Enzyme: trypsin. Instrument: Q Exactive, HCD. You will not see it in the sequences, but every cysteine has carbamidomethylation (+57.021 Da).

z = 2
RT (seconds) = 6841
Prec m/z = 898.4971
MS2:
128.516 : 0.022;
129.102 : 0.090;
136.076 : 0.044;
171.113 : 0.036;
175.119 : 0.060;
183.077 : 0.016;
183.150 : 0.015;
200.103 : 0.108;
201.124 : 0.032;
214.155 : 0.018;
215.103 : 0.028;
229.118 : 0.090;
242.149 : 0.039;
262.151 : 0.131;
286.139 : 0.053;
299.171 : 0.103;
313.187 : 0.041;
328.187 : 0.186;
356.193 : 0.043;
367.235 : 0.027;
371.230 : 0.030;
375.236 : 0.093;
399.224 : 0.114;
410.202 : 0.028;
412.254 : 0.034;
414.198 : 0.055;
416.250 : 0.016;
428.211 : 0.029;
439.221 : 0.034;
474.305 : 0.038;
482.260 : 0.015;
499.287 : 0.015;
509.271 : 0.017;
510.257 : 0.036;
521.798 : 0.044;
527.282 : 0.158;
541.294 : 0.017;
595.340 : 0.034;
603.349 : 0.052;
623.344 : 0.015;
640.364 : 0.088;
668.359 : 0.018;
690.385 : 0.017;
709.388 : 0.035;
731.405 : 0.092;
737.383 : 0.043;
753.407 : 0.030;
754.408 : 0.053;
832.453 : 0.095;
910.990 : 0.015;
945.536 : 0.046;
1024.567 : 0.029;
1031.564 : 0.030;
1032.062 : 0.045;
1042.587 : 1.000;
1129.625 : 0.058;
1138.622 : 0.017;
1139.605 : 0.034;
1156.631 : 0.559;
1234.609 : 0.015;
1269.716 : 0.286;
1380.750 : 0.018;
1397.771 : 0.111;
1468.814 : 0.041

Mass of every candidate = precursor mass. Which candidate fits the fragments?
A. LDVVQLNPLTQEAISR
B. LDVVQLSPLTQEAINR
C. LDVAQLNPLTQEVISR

The answer is C. Matches among the b and y ions: 6 for A, 4 for B and 20 for C.

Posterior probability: 99%
Annotation: 171.113 -> VA internal, 175.119 -> y1, 200.103 -> AQ internal, 201.124 -> a2, 214.155 -> QL-CO internal, 215.103 -> DV internal, 229.118 -> b2, 242.149 -> QL internal, 262.151 -> y2, 286.139 -> DVA internal, 299.171 -> VAQ internal, 313.187 -> AQL internal, 328.187 -> b3, 356.193 -> QLN internal, 371.230 -> a4, 375.236 -> y3, 399.224 -> b4, 412.254 -> VAQL internal, 414.198 -> DVAQ internal, 474.305 -> y4, 499.287 -> a5, 509.271 -> b5-H2O, 510.257 -> b5-NH3, 521.798 -> y9++, 527.282 -> b5, 603.349 -> y5, 623.344 -> b6-NH3, 640.364 -> b6, 668.359 -> PLTQEV internal, 690.385 -> y12-H2O++, 731.405 -> y6, 737.383 -> b7-NH3, 754.408 -> b7, 832.453 -> y7, 945.536 -> y8, 1042.587 -> y9, 1138.622 -> y10-H2O, 1139.605 -> y10-NH3, 1156.631 -> y10, 1269.716 -> y11, 1380.750 -> y12-NH3, 1397.771 -> y12, 1468.814 -> y13